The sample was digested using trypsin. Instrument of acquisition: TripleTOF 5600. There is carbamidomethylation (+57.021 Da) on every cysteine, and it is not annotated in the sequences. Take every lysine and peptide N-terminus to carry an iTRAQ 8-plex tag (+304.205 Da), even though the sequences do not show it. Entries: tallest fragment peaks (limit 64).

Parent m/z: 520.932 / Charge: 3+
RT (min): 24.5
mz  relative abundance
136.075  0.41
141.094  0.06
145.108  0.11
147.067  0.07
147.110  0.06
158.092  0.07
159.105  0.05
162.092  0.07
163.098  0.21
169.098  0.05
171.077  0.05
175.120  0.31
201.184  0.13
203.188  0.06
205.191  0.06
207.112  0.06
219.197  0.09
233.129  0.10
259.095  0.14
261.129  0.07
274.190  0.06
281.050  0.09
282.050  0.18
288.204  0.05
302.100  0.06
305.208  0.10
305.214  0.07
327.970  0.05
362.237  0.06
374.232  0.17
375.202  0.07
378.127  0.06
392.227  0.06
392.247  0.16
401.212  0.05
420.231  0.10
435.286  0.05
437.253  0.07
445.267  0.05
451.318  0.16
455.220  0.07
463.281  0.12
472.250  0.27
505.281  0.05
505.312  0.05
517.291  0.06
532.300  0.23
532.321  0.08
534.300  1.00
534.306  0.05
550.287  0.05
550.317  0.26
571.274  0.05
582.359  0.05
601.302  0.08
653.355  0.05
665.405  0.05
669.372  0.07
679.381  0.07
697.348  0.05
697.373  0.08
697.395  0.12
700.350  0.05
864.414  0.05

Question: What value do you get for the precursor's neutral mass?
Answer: 1559.774 Da = 3 × (m/z − 1.00728).

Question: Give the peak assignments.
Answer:
136.075,immonium Y
175.120,y_1
550.317,b_3
532.300,b_3-H2O
392.247,b_1
463.281,b_2
420.231,y_3-NH3
305.214,tag ion
437.253,y_3
158.092,y_1-NH3
679.381,b_4-H2O
274.190,y_2
445.267,b_2-H2O
534.306,y_4
435.286,a_2

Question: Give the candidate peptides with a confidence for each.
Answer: SASFNTDPYVR 99%

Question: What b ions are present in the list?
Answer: b1, b2 and b3.

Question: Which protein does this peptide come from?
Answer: Protein argonaute-2 (AGO2, A0ABI7WFL5), residues 386 to 396.

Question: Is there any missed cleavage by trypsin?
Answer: There are none.